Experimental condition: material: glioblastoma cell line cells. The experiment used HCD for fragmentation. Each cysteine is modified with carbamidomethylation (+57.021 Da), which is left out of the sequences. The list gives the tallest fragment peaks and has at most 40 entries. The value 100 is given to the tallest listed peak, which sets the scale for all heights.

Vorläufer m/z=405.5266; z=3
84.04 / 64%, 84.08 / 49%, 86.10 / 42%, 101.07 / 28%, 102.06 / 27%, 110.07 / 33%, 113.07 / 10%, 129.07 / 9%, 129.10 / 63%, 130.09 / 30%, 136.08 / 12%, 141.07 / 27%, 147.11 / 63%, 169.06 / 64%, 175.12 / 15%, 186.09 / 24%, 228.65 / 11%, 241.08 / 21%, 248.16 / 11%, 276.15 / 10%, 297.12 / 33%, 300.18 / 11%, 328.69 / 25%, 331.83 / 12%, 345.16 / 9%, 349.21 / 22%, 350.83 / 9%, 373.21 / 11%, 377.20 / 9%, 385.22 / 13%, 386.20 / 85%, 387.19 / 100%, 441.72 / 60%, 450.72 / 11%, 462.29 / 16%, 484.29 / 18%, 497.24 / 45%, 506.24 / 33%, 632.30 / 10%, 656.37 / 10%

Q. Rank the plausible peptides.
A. EGQEN[Deamidated]GHITTK (confidence 99%)

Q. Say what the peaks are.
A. 84.04 is E-18 immonium, 84.08 is K-17 immonium, 86.10 is L/I immonium, 101.07 is Q immonium, 102.06 is a1, 110.07 is H immonium, 129.10 is y1-18, 130.09 is y1-17, 147.11 is y1, 169.06 is b2-18, 186.09 is internal GQ, 248.16 is y2, 297.12 is b3-18, 300.18 is y5^2+, 328.69 is y6^2+, 349.21 is y3, 377.20 is y7-18^2+, 386.20 is y7^2+, 441.72 is y8-18^2+, 450.72 is y8^2+, 462.29 is y4, 506.24 is y9-17^2+, 656.37 is y6

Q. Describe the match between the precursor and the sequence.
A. Calculation gives m/z 405.5264, hence an error of +0.4 ppm.

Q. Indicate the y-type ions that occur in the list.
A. y1, y2, y3, y4, y5, y6, y7 and y8.

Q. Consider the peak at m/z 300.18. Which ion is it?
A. m/z 300.18 is labelled y5^2+, which refers to the last 5 residues (HITTK), charge 2+.

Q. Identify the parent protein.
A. Cation-independent mannose-6-phosphate receptor (IGF2R, P11717), residues 2384 to 2394.